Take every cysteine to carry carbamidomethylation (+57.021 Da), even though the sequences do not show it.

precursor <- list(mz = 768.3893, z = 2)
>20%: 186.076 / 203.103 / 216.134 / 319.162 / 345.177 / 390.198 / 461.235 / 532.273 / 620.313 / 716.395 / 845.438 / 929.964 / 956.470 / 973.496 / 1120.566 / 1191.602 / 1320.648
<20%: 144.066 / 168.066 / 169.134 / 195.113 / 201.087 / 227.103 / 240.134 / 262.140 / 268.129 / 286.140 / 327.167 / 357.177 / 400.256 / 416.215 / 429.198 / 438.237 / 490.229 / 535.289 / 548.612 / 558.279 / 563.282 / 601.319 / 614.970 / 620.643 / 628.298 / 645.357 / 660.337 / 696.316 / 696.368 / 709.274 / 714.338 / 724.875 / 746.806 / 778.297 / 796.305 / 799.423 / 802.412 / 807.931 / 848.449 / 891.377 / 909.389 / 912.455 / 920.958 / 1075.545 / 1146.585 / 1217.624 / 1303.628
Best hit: SKEAFQEALAAAGDK
Match confidence: high
Theoretical neutral mass: 1534.7627 Da
Precursor mass error: +0.9 ppm
Protein: Thioredoxin (Txn, P10639)
Species: Mus musculus
Observed mass: 1534.764 Da
Fragment matches: {"201.087": "internal EA", "216.134": "b2", "262.140": "y2", "319.162": "y3", "327.167": "b3-H2O", "345.177": "b3", "390.198": "y4", "416.215": "b4", "461.235": "y5", "532.273": "y6", "535.289": "a5", "563.282": "b5", "645.357": "y7", "716.395": "y8", "724.875": "y14++", "845.438": "y9", "956.470": "y10-NH3", "973.496": "y10", "1075.545": "b10", "1120.566": "y11", "1146.585": "b11", "1191.602": "y12", "1217.624": "b12", "1303.628": "y13-NH3", "1320.648": "y13"}

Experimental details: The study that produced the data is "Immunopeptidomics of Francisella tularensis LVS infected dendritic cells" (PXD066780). Data were acquired on peptides that had not been treated with a protease. Source instrument: Q Exactive.